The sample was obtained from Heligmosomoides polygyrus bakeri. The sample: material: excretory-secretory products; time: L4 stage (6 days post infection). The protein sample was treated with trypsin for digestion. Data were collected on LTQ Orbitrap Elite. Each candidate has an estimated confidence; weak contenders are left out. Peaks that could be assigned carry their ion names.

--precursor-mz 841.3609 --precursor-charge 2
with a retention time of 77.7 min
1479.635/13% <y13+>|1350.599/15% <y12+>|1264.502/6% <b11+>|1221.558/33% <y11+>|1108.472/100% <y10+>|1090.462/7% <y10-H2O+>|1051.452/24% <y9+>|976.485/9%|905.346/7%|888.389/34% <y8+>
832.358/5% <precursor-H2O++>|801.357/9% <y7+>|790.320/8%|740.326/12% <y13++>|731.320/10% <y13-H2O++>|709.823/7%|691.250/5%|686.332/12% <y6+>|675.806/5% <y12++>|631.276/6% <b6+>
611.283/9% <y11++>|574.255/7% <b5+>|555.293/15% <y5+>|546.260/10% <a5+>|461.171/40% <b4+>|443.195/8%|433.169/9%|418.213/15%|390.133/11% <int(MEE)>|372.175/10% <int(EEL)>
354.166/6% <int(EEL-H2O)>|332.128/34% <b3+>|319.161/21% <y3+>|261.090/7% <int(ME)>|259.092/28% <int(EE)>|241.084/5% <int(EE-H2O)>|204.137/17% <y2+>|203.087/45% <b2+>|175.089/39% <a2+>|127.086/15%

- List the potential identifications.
  AMEELGYSDMHVDGK (prob. 99%)

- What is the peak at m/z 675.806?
  mz=675.806; ion=y12++; description=the last 12 residues (ELGYSDMHVDGK), charge 2+

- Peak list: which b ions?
  b2, b3, b4, b5, b6 and b11.